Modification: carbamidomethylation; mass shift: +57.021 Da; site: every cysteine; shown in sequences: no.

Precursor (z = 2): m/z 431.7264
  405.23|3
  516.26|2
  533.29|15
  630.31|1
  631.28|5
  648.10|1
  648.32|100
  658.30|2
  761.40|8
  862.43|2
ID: TIDQMVR [confident]
Mods: none
Precursor error: +0.5 ppm
Intensity explained: 97%
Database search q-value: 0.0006
Observed mass: 861.438 Da
Order not shown by the fragments: M5-R7
Labelled peaks: 405.23: y3 | 533.29: y4 | 648.32: y5 | 761.40: y6 | 516.26: y4-NH3 | 630.31: y5-H2O | 631.28: y5-NH3

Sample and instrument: The sample was prepared from Phytophthora nicotianae. Sample conditions: material: zoospore cell body membrane fraction; time: zoospore stage; medium: V8 liquid medium, then 2% water agar for 7 days, zoospores released in water; extract: membrane-enriched (Mem-PER), SDS-PAGE gel band in-gel tryptic digest. Enzymatic digestion was performed using trypsin. Note that the instrument was timsTOF Pro.